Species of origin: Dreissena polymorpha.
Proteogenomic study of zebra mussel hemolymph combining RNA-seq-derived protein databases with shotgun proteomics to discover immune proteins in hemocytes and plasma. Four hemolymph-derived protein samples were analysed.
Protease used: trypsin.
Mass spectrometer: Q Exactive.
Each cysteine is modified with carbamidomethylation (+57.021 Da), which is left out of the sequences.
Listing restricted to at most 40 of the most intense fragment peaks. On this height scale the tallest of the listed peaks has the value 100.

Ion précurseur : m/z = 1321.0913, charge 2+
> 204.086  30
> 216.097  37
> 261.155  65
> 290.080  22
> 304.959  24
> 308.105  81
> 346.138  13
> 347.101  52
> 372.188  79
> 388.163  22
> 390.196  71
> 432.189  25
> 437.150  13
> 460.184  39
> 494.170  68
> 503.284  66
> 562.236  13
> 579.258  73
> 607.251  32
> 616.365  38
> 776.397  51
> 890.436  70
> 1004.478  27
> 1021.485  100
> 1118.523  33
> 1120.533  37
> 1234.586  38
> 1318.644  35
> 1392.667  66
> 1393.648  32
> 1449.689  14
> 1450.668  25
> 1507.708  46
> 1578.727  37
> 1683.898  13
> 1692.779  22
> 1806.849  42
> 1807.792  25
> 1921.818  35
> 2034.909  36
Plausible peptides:
1) FCEGILDNNADASNVMNCLIENK (99%)
Mass error: +2.4 ppm; Matched intensity: 78%; Neutral mass: 2640.168 Da; Order taken from the database: F1-C2, D7-N8, A12-S13, N22-K23
Interpreted peaks: y2 = 261.155; CE internal = 290.080; b2 = 308.105; CEG internal = 347.101; y3-H2O = 372.188; NCL internal = 388.163; y3 = 390.196; SNVM internal = 432.189; b3 = 437.150; CEGI internal = 460.184; b4 = 494.170; y4 = 503.284; a5 = 579.258; b5 = 607.251; y5 = 616.365; y6 = 776.397; y7 = 890.436; y8 = 1021.485; y9 = 1120.533; y10 = 1234.586; y12 = 1392.667; y13 = 1507.708; y14 = 1578.727; y15 = 1692.779; y17 = 1921.818; y18 = 2034.909